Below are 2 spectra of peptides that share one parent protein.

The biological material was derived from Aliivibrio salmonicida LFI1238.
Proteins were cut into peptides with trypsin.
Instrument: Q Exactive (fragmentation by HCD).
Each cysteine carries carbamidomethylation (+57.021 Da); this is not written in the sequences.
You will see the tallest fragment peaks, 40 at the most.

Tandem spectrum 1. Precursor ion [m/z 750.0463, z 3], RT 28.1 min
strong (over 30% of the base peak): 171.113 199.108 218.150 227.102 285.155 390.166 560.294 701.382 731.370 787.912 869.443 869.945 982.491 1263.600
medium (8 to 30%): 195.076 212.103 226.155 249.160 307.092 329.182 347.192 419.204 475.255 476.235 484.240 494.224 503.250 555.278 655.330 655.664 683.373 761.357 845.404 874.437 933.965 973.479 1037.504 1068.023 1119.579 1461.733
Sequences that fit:
* IGNPEYIGGIDFRDPKEEAK	near certain
Annotation: 218.150 y2; 347.192 y3; 476.235 y4; 701.382 y6; 1119.579 y9; 560.294 y9(2+); 1461.733 y13; 731.370 y13(2+); 787.912 y14(2+); 869.443 y15(2+); 933.965 y16(2+); 982.491 y17(2+); 655.330 y17(3+); 1068.023 y19(2+); 171.113 b2; 285.155 b3; 329.182 y3-18; 683.373 y6-18; 973.479 y17-18(2+); 494.224 b5-17; 199.108 int. PE-28; 212.103 int. NP; 226.155 int. PK; 227.102 int. PE; 390.166 int. PEY; 419.204 int. DFR; 484.240 int. PKEE; 503.250 int. PEYI; 555.278 int. PKEEA; 655.664 y17(3+) M+1; 869.945 y15(2+) M+1

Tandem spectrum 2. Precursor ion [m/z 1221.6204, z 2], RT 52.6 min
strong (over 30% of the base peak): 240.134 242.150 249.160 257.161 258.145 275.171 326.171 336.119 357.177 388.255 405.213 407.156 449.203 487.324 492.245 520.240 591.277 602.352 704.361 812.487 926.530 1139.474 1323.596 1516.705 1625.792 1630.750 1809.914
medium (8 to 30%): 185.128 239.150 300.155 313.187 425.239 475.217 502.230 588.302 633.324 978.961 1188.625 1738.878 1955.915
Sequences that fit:
* IGYDAIALGNHEFDNPLDVLQK	near certain
Annotation: 275.171 y2; 388.255 y3; 487.324 y4; 602.352 y5; 812.487 y7; 926.530 y8; 1188.625 y10; 1625.792 y14; 1738.878 y15; 1809.914 y16; 449.203 b4; 520.240 b5; 633.324 b6; 704.361 b7; 1516.705 b14; 1630.750 b15; 1955.915 b18; 257.161 y2-18; 258.145 y2-17; 502.230 b5-18; 492.245 a5; 185.128 int. AI; 242.150 int. LQ; 300.155 int. DAI; 326.171 int. PLD; 336.119 int. GYD; 407.156 int. GYDA; 425.239 int. PLDV

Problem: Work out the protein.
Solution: 5'-nucleotidase (nutA, B6EHI5).

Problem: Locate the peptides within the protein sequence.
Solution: IGYDAIALGNHEFDNPLDVLQK (111-132), IGNPEYIGGIDFRDPKEEAK (182-201).

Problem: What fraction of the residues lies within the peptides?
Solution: Of the 553 residues in the protein, the peptides cover 42, or 8%.